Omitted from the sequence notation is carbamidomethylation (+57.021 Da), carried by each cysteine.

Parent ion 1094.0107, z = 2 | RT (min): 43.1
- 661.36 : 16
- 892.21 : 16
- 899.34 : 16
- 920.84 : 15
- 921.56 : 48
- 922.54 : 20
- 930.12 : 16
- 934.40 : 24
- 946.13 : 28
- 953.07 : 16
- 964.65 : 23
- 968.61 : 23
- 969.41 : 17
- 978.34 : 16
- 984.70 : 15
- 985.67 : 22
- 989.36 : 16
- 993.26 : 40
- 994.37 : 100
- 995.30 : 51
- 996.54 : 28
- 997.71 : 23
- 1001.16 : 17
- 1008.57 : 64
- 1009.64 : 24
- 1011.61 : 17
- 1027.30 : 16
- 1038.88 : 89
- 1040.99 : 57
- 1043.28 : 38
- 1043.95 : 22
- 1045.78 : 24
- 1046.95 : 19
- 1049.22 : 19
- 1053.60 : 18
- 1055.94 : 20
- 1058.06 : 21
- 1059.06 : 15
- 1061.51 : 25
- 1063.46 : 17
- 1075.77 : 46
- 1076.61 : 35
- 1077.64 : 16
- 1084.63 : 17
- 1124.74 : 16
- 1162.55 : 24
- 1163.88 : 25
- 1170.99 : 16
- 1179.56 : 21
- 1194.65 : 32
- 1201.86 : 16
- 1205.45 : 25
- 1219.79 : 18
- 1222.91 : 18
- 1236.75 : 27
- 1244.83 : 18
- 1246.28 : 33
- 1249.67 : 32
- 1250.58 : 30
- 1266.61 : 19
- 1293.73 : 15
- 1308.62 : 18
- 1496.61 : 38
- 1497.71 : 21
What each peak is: 1008.57: y9; 921.56: y8; 1496.61: y13; 1194.65: y10; 1009.64: y9+i; 1162.55: b10-NH3; 1497.71: y13+i; 1179.56: b10; 922.54: y8+i; 1266.61: b11; 1308.62: y11; 661.36: y6
ID: NSFVGWSTNWSPYADQSIK - 90%
Calculated mass: 2186.0069 Da
Mass error: -0.0 ppm
Residues whose order the peaks leave open: N1-W6, S7-T8, P12-Y13, A14-K19

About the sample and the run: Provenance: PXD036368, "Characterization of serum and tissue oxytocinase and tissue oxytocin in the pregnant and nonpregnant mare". Sample species: Equus caballus. Protein digestion was performed with trypsin. For these measurements the instrument was Orbitrap Fusion. The fragment scans are low resolution (about ±0.5 m/z).